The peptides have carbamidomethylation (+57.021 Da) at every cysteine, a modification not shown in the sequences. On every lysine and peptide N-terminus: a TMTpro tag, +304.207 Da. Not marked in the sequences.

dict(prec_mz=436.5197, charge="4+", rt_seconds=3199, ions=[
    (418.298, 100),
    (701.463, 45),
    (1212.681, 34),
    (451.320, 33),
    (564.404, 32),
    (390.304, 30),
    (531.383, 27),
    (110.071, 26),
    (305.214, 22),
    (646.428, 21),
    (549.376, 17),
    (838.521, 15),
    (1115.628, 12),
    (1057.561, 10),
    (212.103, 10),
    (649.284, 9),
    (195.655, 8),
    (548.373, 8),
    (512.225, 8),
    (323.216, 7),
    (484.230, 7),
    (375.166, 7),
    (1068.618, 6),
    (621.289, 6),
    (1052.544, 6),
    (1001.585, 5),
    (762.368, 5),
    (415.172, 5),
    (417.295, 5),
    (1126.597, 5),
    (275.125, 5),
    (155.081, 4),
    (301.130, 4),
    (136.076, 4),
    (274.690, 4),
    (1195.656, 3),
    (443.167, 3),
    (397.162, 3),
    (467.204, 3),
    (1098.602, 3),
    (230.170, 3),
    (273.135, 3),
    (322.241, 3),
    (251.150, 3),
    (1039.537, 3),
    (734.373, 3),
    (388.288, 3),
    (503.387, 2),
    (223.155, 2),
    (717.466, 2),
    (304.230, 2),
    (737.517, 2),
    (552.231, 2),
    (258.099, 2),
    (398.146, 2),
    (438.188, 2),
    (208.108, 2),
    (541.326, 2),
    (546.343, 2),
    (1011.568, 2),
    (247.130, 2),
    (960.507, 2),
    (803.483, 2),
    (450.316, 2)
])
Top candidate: ILPNYHHLK
Probability: 0.99
Modified residues: only the fixed ones | Calculated mass: 1742.0489 Da | Bonds covered: 8 of 8 | Measured neutral mass: 1742.050 Da | Residues the ladder does not order: none
Annotated peaks: y1 451.320; y2 564.404; y3 701.463; y4 838.521; y5 1001.585; y6 1115.628; y7 1212.681; b1 418.298; b2 531.383; y6-17 1098.602; y7-17 1195.656; a1 390.304; a2 503.387; int. PN 212.103; int. HL-28 223.155; int. HH-28 247.130; int. HL 251.150; int. YH-28 273.135; int. HH 275.125; int. YH 301.130; int. PNY 375.166; int. NYH 415.172; int. YHH 438.188; int. PNYH 512.225; int. NYHH 552.231; int. PNYHH 649.284; int. PNYHHL 762.368; immonium H 110.071; immonium Y 136.076; whole tag 305.214

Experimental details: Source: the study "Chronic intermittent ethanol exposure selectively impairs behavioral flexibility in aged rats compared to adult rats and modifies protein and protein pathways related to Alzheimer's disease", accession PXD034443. The sample was prepared from Rattus norvegicus. Peptides were generated by digestion with trypsin. Recorded on Q Exactive HF.